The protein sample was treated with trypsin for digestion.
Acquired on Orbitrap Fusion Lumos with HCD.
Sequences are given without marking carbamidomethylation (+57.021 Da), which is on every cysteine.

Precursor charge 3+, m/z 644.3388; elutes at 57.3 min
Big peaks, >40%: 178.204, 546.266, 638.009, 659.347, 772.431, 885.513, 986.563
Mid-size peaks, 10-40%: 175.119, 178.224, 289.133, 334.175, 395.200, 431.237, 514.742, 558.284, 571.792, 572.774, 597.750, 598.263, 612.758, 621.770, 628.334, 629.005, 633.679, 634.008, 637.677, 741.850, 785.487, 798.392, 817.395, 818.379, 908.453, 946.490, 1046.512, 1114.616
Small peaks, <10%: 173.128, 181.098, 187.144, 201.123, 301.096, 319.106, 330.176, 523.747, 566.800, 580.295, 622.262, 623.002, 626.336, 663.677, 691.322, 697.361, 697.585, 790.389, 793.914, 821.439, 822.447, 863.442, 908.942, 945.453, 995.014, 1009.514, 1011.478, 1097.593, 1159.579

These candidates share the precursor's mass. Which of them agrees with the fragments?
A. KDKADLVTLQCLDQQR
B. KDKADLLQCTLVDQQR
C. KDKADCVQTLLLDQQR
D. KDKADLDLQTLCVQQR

Candidate C, KDKADCVQTLLLDQQR. For the b and y ions, the match counts are 6 for A, 4 for B, 16 for C and 3 for D.

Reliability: 99%
Explained peaks: 175.119: y1 | 330.176: y5++ | 431.237: y3 | 514.742: b9-H2O++ | 523.747: b9++ | 546.266: y4 | 558.284: b5 | 580.295: b10++ | 659.347: y5 | 772.431: y6 | 817.395: b7 | 885.513: y7 | 945.453: b8 | 986.563: y8 | 1046.512: b9 | 1097.593: y9-NH3 | 1114.616: y9 | 1159.579: b10